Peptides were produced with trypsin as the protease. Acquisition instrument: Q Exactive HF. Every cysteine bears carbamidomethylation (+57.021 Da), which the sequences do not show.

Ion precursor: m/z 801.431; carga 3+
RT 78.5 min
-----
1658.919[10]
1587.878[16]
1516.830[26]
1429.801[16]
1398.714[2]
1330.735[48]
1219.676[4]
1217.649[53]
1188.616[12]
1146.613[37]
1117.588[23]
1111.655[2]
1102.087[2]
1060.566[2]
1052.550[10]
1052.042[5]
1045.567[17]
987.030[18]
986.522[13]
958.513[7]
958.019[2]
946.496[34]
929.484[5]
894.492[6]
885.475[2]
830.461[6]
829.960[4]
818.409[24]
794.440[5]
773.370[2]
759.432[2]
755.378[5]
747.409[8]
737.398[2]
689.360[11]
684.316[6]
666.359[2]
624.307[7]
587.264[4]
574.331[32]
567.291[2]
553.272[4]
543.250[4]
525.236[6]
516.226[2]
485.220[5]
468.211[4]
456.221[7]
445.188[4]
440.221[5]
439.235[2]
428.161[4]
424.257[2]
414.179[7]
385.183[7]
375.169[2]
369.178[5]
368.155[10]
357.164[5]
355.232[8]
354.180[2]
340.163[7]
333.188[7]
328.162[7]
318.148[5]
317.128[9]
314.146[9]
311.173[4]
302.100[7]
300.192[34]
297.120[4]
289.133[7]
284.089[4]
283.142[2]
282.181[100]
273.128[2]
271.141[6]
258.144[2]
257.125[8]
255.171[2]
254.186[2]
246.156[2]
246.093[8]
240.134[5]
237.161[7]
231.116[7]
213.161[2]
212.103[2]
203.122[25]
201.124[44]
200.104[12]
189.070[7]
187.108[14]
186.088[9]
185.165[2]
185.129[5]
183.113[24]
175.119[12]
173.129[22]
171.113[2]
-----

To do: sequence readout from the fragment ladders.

Precursor: m/z 801.431; charge: 3+; neutral mass: 2401.271 Da.

Take water plus a proton (19.018) as the start and read the y series from the C-terminus:
y1 175.119: +156.101 = R
y2 246.156: +71.037 = A
y3 333.188: +87.032 = S
y5 574.331: +241.143 = possibly L/I + Q
y6 689.360: +115.029 = D
y7 818.409: +129.049 = E
y8 946.496: +128.087 = K
y9 1045.567: +99.071 = V
y10 1146.613: +101.046 = T
y11 1217.649: +71.036 = A
y12 1330.735: +113.086 = L/I
y13 1429.801: +99.066 = V
y14 1516.830: +87.029 = S
y15 1587.878: +71.048 = A
y16 1658.919: +71.041 = A
Interval from the last y ion to the full peptide (MH+): 743.36 = an unassigned stretch

The b ladder begins at 1.007 (a proton) and is read from the N-terminus:
b2 201.124: +200.117 = possibly L/I + S, or T + V
b3 300.192: +99.068 = V

Given the precursor mass, the b ion at 300.192 and the y ion at 1658.919 break bonds that are 444.17 apart: an unassigned stretch

Result: <gap 200.117>V<gap 444.17>AASVLATVKED<gap 241.143>SAR, incomplete where a mass is shown. L = Leu or Ile.

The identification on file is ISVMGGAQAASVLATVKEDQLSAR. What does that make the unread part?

Gap 200.117 -> IS (200.116)
Gap 444.17 -> MGGAQ (444.179)
Gap 241.143 -> QL (241.143)
Peptide mass: 2401.264 Da (calculated).

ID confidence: 0.99
Peak annotations: 175.119 y1, 246.156 y2, 333.188 y3, 574.331 y5, 689.360 y6, 818.409 y7, 946.496 y8, 1045.567 y9, 1146.613 y10, 1217.649 y11, 1330.735 y12, 1429.801 y13, 1516.830 y14, 1587.878 y15, 794.440 y15 2+, 1658.919 y16, 829.960 y16 2+, 958.019 y19 2+, 986.522 y20 2+, 1052.042 y21 2+, 201.124 b2, 300.192 b3, 885.475 y17-NH3 2+, 183.113 b2-H2O, 282.181 b3-H2O, 173.129 a2, 185.129 internal LA, 185.165 internal VL-CO, 186.088 internal GGA, 187.108 internal SV, 189.070 internal MG, 200.104 internal AQ, 203.122 internal VM-CO, 213.161 internal VL, 231.116 internal VM, 240.134 internal KE-H2O, 246.093 internal MGG, 257.125 internal GAQ, 258.144 internal KE, 271.141 internal AQA, 314.146 internal GGAQ, 317.128 internal MGGA, 318.148 internal SVM, 328.162 internal GAQA, 375.169 internal SVMG, 830.461 y16 2+ 13C, 987.030 y20 2+ 13C, 1052.550 y21 2+ 13C